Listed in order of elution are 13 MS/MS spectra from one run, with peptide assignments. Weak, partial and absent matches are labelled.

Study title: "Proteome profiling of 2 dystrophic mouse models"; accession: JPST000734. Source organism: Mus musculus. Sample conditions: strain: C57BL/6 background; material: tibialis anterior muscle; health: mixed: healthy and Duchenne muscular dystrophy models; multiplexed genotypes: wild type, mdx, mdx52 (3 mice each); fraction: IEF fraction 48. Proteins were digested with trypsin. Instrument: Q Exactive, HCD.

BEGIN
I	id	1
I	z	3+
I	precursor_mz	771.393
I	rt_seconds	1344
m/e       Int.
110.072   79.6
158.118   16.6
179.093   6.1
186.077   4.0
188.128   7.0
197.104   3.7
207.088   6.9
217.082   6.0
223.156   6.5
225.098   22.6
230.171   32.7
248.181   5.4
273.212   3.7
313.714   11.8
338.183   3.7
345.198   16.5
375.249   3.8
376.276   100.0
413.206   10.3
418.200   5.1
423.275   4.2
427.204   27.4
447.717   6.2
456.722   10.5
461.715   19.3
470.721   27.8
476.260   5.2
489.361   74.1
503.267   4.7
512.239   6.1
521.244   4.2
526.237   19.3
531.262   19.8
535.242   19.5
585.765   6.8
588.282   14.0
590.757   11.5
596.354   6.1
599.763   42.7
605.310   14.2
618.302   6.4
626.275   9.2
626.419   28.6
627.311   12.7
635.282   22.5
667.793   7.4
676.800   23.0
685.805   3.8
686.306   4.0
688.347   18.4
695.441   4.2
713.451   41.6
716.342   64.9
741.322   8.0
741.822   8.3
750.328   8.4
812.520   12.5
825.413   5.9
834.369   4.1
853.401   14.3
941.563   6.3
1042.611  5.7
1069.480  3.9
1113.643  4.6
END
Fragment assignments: 376.28 is y_1, 489.36 is y_2, 626.42 is y_3, 313.71 is y_3++, 713.45 is y_4, 812.52 is y_5, 941.56 is y_6, 1042.61 is y_7, 1113.64 is y_8, 345.20 is b_1, 531.26 is b_3, 588.28 is b_4, 716.34 is b_5, 853.40 is b_6, 427.20 is b_6++, 470.72 is b_7++, 1069.48 is b_8, 535.24 is b_8++, 599.76 is b_9++, 635.28 is b_10++, 685.81 is b_11++, 750.33 is b_12++, 695.44 is y_4-H2O, 418.20 is b_6-H2O++, 461.72 is b_7-H2O++, 526.24 is b_8-H2O++, 590.76 is b_9-H2O++, 626.28 is b_10-H2O++, 676.80 is b_11-H2O++, 741.32 is b_12-H2O++, 834.37 is b_14-H2O++, 503.27 is a_3, 688.35 is a_5, 197.10 is int(HS-CO), 207.09 is int(HS-H2O), 217.08 is int(SE), 225.10 is int(HS), 338.18 is int(SHI), 110.07 is imm. H, 230.17 is cleaved tag, 686.31 is b_11++ isotope, 741.82 is b_12-H2O++ isotope
Suggested sequence: (tmt)-DGEGQHSEEATEVSHIK(tmt) selected as M+1
Confidence: secure, 99%

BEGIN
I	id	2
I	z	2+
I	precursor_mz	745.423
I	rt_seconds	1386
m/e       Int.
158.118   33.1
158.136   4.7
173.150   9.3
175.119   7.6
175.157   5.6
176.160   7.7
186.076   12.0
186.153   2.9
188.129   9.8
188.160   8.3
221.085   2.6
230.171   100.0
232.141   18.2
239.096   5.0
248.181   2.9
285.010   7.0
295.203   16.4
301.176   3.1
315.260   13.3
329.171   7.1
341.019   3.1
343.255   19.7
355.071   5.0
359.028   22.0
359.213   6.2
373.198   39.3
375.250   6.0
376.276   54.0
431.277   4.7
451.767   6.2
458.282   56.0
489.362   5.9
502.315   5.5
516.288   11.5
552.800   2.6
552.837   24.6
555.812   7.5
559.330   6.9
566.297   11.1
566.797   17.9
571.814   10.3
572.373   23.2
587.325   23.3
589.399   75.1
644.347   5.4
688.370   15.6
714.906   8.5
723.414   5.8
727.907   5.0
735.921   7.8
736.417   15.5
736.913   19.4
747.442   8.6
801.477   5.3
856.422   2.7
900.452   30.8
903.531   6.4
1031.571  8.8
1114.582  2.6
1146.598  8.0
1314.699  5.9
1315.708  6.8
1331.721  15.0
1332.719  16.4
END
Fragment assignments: 376.28 is y_1, 589.40 is y_3, 801.48 is y_5, 451.77 is y_6++, 1031.57 is y_7, 516.29 is y_7++, 1146.60 is y_8, 343.26 is b_1, 458.28 is b_2, 587.33 is b_3, 688.37 is b_4, 900.45 is b_6, 572.37 is y_3-NH3, 315.26 is a_1, 559.33 is a_3, 735.92 is parent-H2O++, 736.42 is parent-NH3++, 230.17 is cleaved tag, 736.91 is parent-NH3++ isotope
Suggested sequence: (tmt)-LDETPDGRK(tmt) selected as M+1
Confidence: probable, 90%

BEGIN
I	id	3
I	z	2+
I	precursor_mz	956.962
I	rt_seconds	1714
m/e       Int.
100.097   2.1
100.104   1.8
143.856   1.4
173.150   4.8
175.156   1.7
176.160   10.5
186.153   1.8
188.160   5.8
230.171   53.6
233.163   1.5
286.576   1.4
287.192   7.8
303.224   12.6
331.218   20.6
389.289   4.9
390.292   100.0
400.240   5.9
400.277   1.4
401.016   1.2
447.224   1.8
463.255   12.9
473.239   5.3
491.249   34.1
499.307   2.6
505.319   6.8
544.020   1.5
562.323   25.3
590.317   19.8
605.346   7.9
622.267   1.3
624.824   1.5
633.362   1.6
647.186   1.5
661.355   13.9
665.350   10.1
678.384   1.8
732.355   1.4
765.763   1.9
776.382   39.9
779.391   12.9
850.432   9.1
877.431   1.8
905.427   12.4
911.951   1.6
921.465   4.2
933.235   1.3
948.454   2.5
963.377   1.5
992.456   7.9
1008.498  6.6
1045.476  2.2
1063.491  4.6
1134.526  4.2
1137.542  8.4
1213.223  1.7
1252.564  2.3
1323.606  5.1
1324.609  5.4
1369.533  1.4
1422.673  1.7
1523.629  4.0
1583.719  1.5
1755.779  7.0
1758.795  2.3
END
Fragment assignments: no ion series assigned
Suggested sequence: not identified

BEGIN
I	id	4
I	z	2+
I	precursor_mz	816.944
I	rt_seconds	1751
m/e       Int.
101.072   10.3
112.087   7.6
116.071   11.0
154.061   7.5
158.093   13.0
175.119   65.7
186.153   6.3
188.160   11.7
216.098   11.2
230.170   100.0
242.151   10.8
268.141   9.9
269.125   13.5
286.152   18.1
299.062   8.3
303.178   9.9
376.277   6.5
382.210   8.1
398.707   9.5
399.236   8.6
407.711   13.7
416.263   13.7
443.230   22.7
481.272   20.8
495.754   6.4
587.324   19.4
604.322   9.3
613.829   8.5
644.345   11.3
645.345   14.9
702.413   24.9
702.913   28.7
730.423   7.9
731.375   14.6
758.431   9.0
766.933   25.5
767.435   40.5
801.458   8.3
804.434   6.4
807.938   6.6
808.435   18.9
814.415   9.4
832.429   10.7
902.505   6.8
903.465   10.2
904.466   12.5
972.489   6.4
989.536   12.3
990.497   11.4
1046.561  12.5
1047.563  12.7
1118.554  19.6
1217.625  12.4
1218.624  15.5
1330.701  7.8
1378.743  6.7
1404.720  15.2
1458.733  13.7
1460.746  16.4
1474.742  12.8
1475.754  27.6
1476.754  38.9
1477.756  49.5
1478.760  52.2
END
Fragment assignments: 175.12 is y_1, 303.18 is y_2, 416.26 is y_3, 730.42 is y_6, 801.46 is y_7, 902.51 is y_8, 989.54 is y_9, 1046.56 is y_10, 587.32 is b_2, 644.35 is b_3, 731.38 is b_4, 832.43 is b_5, 903.47 is b_6, 990.50 is b_7, 495.75 is b_7++, 1118.55 is b_8, 1217.63 is b_9, 1330.70 is b_10, 158.09 is y_1-NH3, 286.15 is y_2-NH3, 399.24 is y_3-NH3, 814.42 is b_5-H2O, 443.23 is b_6-H2O++, 972.49 is b_7-H2O, 804.43 is a_5, 807.94 is parent-H2O++, 808.44 is parent-NH3++, 101.07 is imm. Q, 112.09 is imm. R-NH3, 230.17 is cleaved tag, 1047.56 is y_10 isotope, 1218.62 is b_9 isotope
Suggested sequence: (tmt)-EK(succ)GSTASQVLQR
Confidence: probable, 90%

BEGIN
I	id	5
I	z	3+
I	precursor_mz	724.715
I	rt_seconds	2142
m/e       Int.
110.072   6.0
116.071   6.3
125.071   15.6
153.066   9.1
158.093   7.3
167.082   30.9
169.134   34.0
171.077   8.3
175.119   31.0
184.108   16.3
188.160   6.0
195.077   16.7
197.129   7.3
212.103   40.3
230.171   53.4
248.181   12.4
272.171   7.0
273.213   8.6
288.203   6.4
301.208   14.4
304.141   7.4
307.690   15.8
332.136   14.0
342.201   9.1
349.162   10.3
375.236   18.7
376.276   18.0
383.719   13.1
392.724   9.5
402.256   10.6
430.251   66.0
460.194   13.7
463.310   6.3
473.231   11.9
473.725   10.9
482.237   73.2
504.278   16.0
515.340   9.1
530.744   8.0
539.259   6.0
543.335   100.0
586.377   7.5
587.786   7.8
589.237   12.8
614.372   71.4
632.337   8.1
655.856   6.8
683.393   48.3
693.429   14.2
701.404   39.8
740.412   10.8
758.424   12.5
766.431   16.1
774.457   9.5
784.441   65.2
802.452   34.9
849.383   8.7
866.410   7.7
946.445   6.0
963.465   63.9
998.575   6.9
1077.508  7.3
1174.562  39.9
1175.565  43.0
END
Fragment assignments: 175.12 is y_1, 288.20 is y_2, 375.24 is y_3, 504.28 is y_4, 632.34 is y_5, 866.41 is y_7, 963.47 is y_8, 482.24 is y_8++, 1077.51 is y_9, 539.26 is y_9++, 1174.56 is y_10, 587.79 is y_10++, 301.21 is b_1, 430.25 is b_2, 543.34 is b_3, 614.37 is b_4, 701.40 is b_5, 802.45 is b_6, 998.58 is b_8, 158.09 is y_1-NH3, 849.38 is y_7-NH3, 946.45 is y_8-NH3, 473.23 is y_8-H2O++, 473.73 is y_8-NH3++, 530.74 is y_9-NH3++, 683.39 is b_5-H2O, 784.44 is b_6-H2O, 273.21 is a_1, 402.26 is a_2, 515.34 is a_3, 586.38 is a_4, 774.46 is a_6, 167.08 is int(PD(-h2o)-CO), 169.13 is int(PV-CO), 184.11 is int(PN-CO), 195.08 is int(PD(-h2o)), 197.13 is int(PV), 212.10 is int(PN), 332.14 is int(PD(-h2o)H), 460.19 is int(PD(-h2o)HQ), 589.24 is int(PD(-h2o)HQE), 110.07 is imm. H, 230.17 is cleaved tag, 1175.57 is y_10 isotope
Suggested sequence: (tmt)-AELASTPVPNPD(-h2o)HQESLR
Confidence: probable, 90%

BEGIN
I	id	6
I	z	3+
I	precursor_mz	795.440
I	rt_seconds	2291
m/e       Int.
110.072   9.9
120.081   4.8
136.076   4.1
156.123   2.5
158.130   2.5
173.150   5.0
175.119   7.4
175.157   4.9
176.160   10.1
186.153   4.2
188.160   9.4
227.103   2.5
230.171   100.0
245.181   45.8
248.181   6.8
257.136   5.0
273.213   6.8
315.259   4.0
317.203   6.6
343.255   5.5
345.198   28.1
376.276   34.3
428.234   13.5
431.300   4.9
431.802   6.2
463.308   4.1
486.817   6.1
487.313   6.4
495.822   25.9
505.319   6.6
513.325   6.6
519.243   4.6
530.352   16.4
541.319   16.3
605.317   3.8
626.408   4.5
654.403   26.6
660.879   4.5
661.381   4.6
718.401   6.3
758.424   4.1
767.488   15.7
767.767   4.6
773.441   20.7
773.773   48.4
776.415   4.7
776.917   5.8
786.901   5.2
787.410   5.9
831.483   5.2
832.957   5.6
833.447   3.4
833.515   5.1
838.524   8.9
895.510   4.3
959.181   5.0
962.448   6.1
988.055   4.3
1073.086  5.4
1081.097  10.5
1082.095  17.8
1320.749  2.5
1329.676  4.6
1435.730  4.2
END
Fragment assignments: 376.28 is y_1, 431.30 is y_3++, 495.82 is y_4++, 1320.75 is y_7, 660.88 is y_7++, 776.42 is y_9++, 832.96 is y_10++, 345.20 is b_1, 605.32 is b_3, 718.40 is b_4, 831.48 is b_5, 486.82 is y_4-H2O++, 487.31 is y_4-NH3++, 428.23 is b_2-CH4SO, 541.32 is b_3-CH4SO, 654.40 is b_4-CH4SO, 767.49 is b_5-CH4SO, 838.52 is b_6-CH4SO, 317.20 is a_1, 773.44 is parent-CH4SO+++, 230.17 is cleaved tag, 431.80 is y_3++ isotope, 661.38 is y_7++ isotope, 773.77 is parent-CH4SO+++ isotope, 776.92 is y_9++ isotope
Suggested sequence: (tmt)-DM(ox)LLLAC(cam)SQDEQK(tmt)K(tmt) selected as M+2
Confidence: secure, 99%

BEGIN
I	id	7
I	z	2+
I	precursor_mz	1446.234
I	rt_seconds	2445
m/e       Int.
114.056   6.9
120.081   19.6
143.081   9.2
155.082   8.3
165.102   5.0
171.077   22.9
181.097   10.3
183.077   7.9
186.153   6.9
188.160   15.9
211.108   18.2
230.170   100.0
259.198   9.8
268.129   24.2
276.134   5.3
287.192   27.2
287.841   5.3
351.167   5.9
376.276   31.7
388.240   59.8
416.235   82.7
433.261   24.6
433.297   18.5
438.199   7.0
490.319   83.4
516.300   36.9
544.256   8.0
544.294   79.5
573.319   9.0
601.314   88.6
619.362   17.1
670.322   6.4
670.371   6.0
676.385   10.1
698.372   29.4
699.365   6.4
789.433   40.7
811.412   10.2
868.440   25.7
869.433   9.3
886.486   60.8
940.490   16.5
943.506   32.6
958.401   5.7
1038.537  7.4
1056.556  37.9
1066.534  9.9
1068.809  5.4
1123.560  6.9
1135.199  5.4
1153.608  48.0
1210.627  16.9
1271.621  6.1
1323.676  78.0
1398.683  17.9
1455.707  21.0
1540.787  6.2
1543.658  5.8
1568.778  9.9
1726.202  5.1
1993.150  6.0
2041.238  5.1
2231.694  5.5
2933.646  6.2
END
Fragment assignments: 376.28 is y_1, 433.30 is y_2, 490.32 is y_3, 619.36 is y_4, 676.39 is y_5, 789.43 is y_6, 886.49 is y_7, 943.51 is y_8, 1056.56 is y_9, 1153.61 is y_10, 1210.63 is y_11, 1323.68 is y_12, 287.19 is b_1, 416.24 is b_2, 544.29 is b_3, 601.31 is b_4, 698.37 is b_5, 811.41 is b_6, 868.44 is b_7, 1066.53 is b_9, 1123.56 is b_10, 1398.68 is b_12, 1455.71 is b_13, 1038.54 is y_9-H2O, 259.20 is a_1, 388.24 is a_2, 516.30 is a_3, 573.32 is a_4, 670.37 is a_5, 143.08 is int(P(ox)G-CO), 155.08 is int(GP), 171.08 is int(P(ox)G), 211.11 is int(PP(ox)), 268.13 is int(GPP(ox)), 276.13 is int(FQ), 438.20 is int(P(ox)GPP(ox)G), 120.08 is imm. F, 230.17 is cleaved tag
Suggested sequence: (tmt)-GEQGPP(ox)GPTGFQGLP(ox)GPP(ox)GPP(ox)GEGGK(tmt)
Confidence: favoured, 75%

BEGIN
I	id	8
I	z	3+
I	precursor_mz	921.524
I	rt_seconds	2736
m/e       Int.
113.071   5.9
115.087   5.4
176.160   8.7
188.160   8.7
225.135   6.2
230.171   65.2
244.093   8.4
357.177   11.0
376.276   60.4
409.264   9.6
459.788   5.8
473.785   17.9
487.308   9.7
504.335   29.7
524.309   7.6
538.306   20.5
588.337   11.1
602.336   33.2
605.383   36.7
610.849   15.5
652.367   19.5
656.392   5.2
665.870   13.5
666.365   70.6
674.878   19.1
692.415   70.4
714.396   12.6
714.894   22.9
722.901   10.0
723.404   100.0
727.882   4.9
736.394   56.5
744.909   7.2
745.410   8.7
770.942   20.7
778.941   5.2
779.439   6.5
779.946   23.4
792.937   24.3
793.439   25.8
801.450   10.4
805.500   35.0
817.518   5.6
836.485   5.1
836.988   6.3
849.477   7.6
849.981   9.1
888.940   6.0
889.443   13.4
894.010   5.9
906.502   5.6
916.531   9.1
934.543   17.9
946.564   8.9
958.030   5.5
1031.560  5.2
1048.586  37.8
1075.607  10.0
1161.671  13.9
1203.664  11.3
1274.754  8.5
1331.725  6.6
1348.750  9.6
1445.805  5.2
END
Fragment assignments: 376.28 is y_1, 504.34 is y_2, 605.38 is y_3, 692.42 is y_4, 805.50 is y_5, 934.54 is y_6, 1048.59 is y_7, 1161.67 is y_8, 1274.75 is y_9, 817.52 is b_3, 409.26 is b_3++, 946.56 is b_4, 473.79 is b_4++, 1075.61 is b_5, 538.31 is b_5++, 1203.66 is b_6, 602.34 is b_6++, 744.91 is b_8++, 801.45 is b_9++, 487.31 is y_2-NH3, 916.53 is y_6-H2O, 1031.56 is y_7-NH3, 736.39 is b_8-NH3++, 792.94 is b_9-NH3++, 849.48 is b_10-NH3++, 906.50 is b_11-NH3++, 244.09 is int(NE), 357.18 is int(INE), 230.17 is cleaved tag, 745.41 is b_8++ isotope, 793.44 is b_9-NH3++ isotope, 849.98 is b_10-NH3++ isotope
Suggested sequence: (tmt)-TK(tmt)EEEQQ(deam)RLINELSTQK(tmt)
Confidence: probable, 85%

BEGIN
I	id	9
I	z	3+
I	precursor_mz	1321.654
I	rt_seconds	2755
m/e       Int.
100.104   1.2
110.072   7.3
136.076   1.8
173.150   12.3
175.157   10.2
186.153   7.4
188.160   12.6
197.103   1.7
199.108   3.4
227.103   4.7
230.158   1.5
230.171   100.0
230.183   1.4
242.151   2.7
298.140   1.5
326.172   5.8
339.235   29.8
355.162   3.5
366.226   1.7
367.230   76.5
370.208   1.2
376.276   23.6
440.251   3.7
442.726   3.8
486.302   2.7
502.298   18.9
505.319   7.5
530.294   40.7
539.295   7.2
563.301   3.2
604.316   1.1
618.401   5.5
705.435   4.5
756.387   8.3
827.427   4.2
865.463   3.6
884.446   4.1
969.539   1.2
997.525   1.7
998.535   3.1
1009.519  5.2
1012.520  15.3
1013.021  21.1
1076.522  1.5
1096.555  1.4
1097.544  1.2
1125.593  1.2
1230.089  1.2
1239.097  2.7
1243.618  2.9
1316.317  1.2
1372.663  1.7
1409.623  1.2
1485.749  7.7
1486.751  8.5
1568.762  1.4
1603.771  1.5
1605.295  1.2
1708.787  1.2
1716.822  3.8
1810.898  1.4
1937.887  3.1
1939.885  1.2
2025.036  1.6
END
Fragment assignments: 376.28 is y_1, 505.32 is y_2, 618.40 is y_3, 705.44 is y_4, 865.46 is y_5, 1009.52 is y_7, 1096.56 is y_8, 1243.62 is y_9, 1372.66 is y_10, 1485.75 is y_11, 1810.90 is y_14, 1012.52 is y_16++, 367.23 is b_1, 530.29 is b_2, 756.39 is b_4, 827.43 is b_5, 884.45 is b_6, 442.73 is b_6++, 997.53 is b_7, 1125.59 is b_8, 563.30 is b_8++, 1230.09 is b_21-NH3++, 339.24 is a_1, 502.30 is a_2, 969.54 is a_7, 199.11 is int(PE-CO), 227.10 is int(PE), 242.15 is int(IQ), 298.14 is int(PEA), 326.17 is int(PLD), 355.16 is int(PEAG), 370.21 is int(AGIQ), 110.07 is imm. H, 136.08 is imm. Y, 230.17 is cleaved tag, 998.54 is b_7 isotope, 1013.02 is y_16++ isotope, 1486.75 is y_11 isotope
Suggested sequence: (tmt)-HYPEAGIQYSSTTTGDGRPLDIEFSGSC(cam)SLEK(tmt) selected as M+2
Confidence: secure, 98%

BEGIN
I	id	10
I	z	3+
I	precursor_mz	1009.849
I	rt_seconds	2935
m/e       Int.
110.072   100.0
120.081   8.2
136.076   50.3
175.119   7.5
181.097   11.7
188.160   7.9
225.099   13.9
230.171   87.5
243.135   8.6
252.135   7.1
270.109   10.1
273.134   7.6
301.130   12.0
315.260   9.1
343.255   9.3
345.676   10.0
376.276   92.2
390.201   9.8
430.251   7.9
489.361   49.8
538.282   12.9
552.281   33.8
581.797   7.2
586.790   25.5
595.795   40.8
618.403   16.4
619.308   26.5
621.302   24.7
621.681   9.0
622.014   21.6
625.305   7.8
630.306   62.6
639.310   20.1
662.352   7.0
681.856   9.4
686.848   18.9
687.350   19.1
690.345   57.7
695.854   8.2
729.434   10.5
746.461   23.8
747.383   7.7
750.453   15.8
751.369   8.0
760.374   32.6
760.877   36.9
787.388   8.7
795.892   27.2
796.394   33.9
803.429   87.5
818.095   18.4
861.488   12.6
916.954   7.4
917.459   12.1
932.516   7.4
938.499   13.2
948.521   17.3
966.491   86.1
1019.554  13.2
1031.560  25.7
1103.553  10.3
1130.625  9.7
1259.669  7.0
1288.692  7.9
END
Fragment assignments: 376.28 is y_1, 489.36 is y_2, 618.40 is y_3, 746.46 is y_4, 861.49 is y_5, 948.52 is y_6, 390.20 is b_1, 619.31 is b_3, 690.35 is b_4, 803.43 is b_5, 966.49 is b_6, 1103.55 is b_7, 552.28 is b_7++, 595.80 is b_8++, 639.31 is b_9++, 695.85 is b_10++, 760.37 is b_11++, 795.89 is b_12++, 916.95 is b_14++, 729.43 is y_4-NH3, 1031.56 is y_7-CH4SO, 1130.63 is y_8-CH4SO, 1259.67 is y_9-CH4SO, 586.79 is b_8-H2O++, 630.31 is b_9-H2O++, 686.85 is b_10-H2O++, 751.37 is b_11-H2O++, 662.35 is a_4, 938.50 is a_6, 225.10 is int(HS), 243.14 is int(IE), 273.13 is int(YH-CO), 301.13 is int(YH), 110.07 is imm. H, 136.08 is imm. Y, 230.17 is cleaved tag, 687.35 is b_10-H2O++ isotope, 760.88 is b_11++ isotope, 796.39 is b_12++ isotope, 917.46 is b_14++ isotope
Suggested sequence: (tmt)-C(cam)TQALYHSSIEALEVM(ox)SDQELK(tmt) selected as M+1
Confidence: secure, 99%

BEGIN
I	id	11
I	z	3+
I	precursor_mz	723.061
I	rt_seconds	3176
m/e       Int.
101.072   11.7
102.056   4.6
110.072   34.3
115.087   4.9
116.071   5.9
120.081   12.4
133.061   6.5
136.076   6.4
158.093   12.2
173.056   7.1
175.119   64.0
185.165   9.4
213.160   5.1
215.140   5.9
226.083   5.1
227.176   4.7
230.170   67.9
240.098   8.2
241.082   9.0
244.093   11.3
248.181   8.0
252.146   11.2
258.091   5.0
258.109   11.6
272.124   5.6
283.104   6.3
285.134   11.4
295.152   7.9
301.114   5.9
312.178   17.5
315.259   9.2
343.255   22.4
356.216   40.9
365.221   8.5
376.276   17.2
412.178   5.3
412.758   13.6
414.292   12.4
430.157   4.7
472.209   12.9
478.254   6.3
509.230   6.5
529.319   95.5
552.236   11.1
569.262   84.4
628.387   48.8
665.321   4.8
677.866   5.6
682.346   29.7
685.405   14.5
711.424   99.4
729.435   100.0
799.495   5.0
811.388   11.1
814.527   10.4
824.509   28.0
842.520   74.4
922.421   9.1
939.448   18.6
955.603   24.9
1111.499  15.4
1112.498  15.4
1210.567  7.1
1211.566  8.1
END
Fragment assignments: 175.12 is y_1, 312.18 is y_2, 472.21 is y_3, 569.26 is y_4, 285.13 is y_4++, 682.35 is y_5, 811.39 is y_6, 939.45 is y_7, 1111.50 is y_9, 1210.57 is y_10, 343.26 is b_1, 414.29 is b_2, 529.32 is b_3, 628.39 is b_4, 729.44 is b_5, 842.52 is b_6, 955.60 is b_7, 158.09 is y_1-NH3, 295.15 is y_2-NH3, 552.24 is y_4-NH3, 665.32 is y_5-NH3, 922.42 is y_7-NH3, 711.42 is b_5-H2O, 824.51 is b_6-H2O, 315.26 is a_1, 814.53 is a_6, 173.06 is int(GD), 185.17 is int(LV-CO), 213.16 is int(LV), 215.14 is int(TL), 227.18 is int(LL), 240.10 is int(QE-H2O), 244.09 is int(DQ), 258.09 is int(PC(cam)), 258.11 is int(QE), 272.12 is int(VGD), 301.11 is int(GDQ), 430.16 is int(GDQE), 101.07 is imm. Q, 102.06 is imm. E, 110.07 is imm. H, 230.17 is cleaved tag, 1112.50 is y_9 isotope, 1211.57 is y_10 isotope
Suggested sequence: (tmt)-LADVTLLVGDQELPC(cam)HR selected as M+2
Confidence: secure, 99%

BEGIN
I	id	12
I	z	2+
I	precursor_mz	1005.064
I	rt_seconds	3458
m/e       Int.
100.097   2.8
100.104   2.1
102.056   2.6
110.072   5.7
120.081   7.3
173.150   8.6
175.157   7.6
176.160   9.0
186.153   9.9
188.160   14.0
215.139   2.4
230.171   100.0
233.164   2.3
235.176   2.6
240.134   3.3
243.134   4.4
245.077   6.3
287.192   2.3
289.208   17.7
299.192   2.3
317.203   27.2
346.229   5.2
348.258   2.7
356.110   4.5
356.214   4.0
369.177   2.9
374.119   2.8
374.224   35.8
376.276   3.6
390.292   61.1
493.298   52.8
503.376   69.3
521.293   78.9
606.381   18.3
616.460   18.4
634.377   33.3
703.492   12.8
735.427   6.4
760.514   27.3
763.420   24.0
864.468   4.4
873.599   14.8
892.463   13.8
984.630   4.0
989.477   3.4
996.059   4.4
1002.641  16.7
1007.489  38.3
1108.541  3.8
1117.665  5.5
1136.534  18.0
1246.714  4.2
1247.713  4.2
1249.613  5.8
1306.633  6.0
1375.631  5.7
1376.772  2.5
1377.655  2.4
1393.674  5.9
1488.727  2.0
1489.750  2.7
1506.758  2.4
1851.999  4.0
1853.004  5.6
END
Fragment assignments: no ion series assigned
Suggested sequence: no peptide assigned

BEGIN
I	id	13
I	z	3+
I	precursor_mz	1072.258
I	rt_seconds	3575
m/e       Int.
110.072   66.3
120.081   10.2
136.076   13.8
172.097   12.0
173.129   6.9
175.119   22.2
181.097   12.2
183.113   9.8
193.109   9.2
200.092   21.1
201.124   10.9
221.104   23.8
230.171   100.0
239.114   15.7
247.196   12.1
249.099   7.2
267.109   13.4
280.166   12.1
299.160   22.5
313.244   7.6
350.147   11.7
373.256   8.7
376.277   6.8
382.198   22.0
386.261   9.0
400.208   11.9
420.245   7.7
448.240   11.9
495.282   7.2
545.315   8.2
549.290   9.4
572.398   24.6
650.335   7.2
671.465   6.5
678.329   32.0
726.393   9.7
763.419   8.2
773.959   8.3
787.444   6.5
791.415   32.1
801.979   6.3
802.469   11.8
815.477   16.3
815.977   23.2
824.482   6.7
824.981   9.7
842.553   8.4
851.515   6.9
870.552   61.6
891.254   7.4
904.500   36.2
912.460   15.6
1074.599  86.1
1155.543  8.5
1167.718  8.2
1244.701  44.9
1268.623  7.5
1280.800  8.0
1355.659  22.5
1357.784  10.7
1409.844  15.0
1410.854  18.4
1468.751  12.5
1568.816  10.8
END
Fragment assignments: 175.12 is y_1, 726.39 is y_5, 912.46 is y_7, 1155.54 is y_9, 1268.62 is y_10, 1355.66 is y_11, 678.33 is y_11++, 1468.75 is y_12, 870.55 is b_5, 1167.72 is b_8, 1280.80 is b_9, 1409.84 is b_10, 773.96 is b_11++, 824.48 is b_12++, 815.48 is b_12-H2O++, 815.98 is b_12-NH3++, 842.55 is a_5, 110.07 is imm. H, 120.08 is imm. F, 136.08 is imm. Y, 230.17 is cleaved tag, 824.98 is b_12++ isotope, 1410.85 is b_10 isotope
Suggested sequence: (tmt)-VVTLK(succ)PTVLEHTVISLNEGEQYLFR
Confidence: uncertain, 60%